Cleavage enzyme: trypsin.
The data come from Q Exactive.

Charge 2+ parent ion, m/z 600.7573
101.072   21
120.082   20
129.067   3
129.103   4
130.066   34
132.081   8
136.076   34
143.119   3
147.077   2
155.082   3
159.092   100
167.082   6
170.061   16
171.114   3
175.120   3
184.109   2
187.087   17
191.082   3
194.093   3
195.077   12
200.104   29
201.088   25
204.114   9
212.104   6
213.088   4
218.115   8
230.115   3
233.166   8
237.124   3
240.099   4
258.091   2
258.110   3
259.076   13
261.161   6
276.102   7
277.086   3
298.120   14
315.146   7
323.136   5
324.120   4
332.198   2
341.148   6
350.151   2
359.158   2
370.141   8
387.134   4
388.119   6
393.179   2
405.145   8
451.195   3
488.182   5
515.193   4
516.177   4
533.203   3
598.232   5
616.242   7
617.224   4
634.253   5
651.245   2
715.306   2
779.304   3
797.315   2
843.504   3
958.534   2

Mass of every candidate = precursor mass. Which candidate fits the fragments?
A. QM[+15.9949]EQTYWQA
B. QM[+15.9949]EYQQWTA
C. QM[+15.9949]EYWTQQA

(A)

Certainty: 99%
Matched peaks:
a1: 101.072
imm(Y): 136.076
imm(W): 159.092
y2-H2O: 200.104
y2-NH3: 201.088
b2-CH4SO: 212.104
y2: 218.115
int. QT: 230.115
int. EQ-H2O: 240.099
b2-H2O: 258.091
int. EQ: 258.110
b2-NH3: 259.076
b2: 276.102
int. M[+15.9949]E: 277.086
int. WQ: 315.146
b3-CH4SO: 341.148
int. YW: 350.151
int. EQT: 359.158
b3-H2O: 387.134
b3-NH3: 388.119
int. QTY: 393.179
b3: 405.145
b4-H2O: 515.193
b4-NH3: 516.177
b4: 533.203
b5-H2O: 616.242
b5-NH3: 617.224
b5: 634.253
b6-H2O: 779.304
b6: 797.315